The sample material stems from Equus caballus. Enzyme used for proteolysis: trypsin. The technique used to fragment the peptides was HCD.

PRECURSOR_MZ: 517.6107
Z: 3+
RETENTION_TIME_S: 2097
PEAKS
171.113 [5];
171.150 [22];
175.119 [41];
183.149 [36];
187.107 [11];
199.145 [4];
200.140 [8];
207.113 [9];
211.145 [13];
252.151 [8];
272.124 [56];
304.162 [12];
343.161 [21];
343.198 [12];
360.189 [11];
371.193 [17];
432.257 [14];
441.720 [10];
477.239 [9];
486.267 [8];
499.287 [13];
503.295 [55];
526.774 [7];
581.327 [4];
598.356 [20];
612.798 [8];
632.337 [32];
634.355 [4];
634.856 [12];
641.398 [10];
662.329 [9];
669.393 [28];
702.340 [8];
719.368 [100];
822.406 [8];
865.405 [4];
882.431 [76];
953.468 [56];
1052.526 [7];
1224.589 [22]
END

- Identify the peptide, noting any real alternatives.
  KVVGDVAYSEAKER, probability 99%

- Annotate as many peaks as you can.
  171.11 (int. VA), 171.15 (int. VV-28), 175.12 (y1), 199.15 (int. VV), 200.14 (int. AK), 211.15 (b2-17), 252.15 (y4^2), 272.12 (int. VGD), 304.16 (y2), 343.16 (int. GDVA), 360.19 (y6^2), 371.19 (int. VVGD), 432.26 (y3), 441.72 (y7^2), 477.24 (y8^2), 486.27 (y4-17), 499.29 (b5), 503.30 (y4), 526.77 (y9^2), 581.33 (b6-17), 598.36 (b6), 612.80 (y11^2), 632.34 (y5), 641.40 (a7), 662.33 (y12^2), 669.39 (b7), 702.34 (y6-17), 719.37 (y6), 865.41 (y7-17), 882.43 (y7), 953.47 (y8), 1224.59 (y11)

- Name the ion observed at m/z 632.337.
  That's y5 at m/z 632.337, in other words the last 5 residues (EAKER), charge 1+.

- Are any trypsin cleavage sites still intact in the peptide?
  2, after K1 and K12.